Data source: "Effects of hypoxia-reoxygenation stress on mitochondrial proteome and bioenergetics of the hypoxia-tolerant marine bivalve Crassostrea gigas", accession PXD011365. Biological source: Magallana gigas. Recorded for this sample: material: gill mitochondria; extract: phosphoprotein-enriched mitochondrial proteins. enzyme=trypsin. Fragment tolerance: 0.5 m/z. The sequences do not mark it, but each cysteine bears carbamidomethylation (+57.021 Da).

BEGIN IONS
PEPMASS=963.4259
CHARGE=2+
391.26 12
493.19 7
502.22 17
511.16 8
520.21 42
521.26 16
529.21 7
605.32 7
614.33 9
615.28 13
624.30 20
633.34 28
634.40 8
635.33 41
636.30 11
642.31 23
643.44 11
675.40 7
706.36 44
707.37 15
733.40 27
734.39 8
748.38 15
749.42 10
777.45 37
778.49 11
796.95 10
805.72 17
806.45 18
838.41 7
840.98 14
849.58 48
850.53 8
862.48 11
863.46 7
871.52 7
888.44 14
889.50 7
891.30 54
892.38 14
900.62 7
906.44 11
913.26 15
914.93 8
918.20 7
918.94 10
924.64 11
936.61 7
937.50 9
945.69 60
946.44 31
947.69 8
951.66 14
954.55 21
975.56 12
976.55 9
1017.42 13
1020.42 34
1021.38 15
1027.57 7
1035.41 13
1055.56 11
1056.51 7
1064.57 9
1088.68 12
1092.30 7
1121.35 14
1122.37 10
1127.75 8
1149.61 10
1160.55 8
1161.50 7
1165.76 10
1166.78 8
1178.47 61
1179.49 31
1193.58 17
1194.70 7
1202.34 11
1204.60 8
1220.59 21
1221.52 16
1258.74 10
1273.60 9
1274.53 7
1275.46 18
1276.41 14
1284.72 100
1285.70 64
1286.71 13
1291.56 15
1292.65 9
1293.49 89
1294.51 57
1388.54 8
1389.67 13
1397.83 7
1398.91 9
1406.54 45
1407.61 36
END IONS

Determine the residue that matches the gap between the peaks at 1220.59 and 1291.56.
They sit 70.97 apart, and that matches alanine (A) (residue mass 71.04).

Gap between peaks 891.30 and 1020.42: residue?
The residue mass of glutamate (E) is 129.04, which matches the gap of 129.12.

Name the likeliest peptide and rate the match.
- DLSGFIDGTENAADEESR: very strong, 99%

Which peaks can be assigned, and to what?
y(3) 391.26, b(5)-H2O or y(4)-H2O 502.22, y(4) or b(5) 520.21, a(6) 605.32, b(6)-H2O 615.28, b(6) 633.34, b(6) isotope 634.40, y(5) 635.33, y(5) isotope 636.30, y(6) 706.36, y(6) isotope 707.37, b(7) 748.38, y(7) or y(14)++ 777.45, y(16)++ 849.58, b(9)-H2O 888.44, b(9)-H2O isotope 889.50, y(8) 891.30, y(8) isotope 892.38, b(9) 906.44, parent-H2O++ 954.55, b(10)-H2O 1017.42, y(9) 1020.42, y(9) isotope 1021.38, b(10) 1035.41, y(10) 1121.35, y(10) isotope 1122.37, b(11) 1149.61, y(11)-H2O 1160.55, y(11) 1178.47, y(11) isotope 1179.49, b(12) 1220.59, b(12) isotope 1221.52, b(13)-H2O 1273.60, y(12)-H2O 1275.46, y(12)-H2O isotope 1276.41, b(13) 1291.56, b(13) isotope 1292.65, y(12) 1293.49, y(12) isotope 1294.51, y(13) 1406.54, y(13) isotope 1407.61

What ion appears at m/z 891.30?
m/z 891.30 is y(8): the last 8 residues (NAADEESR), charge 1+.

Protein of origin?
Deferrochelatase/peroxidase YfeX (A0A8W8IQC9), residues 211 to 228 (not unique: other genes encoding it, 9).

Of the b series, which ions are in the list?
b6, b7, b9, b10, b11, b12 and b13.

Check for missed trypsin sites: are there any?
Missed cleavages: none.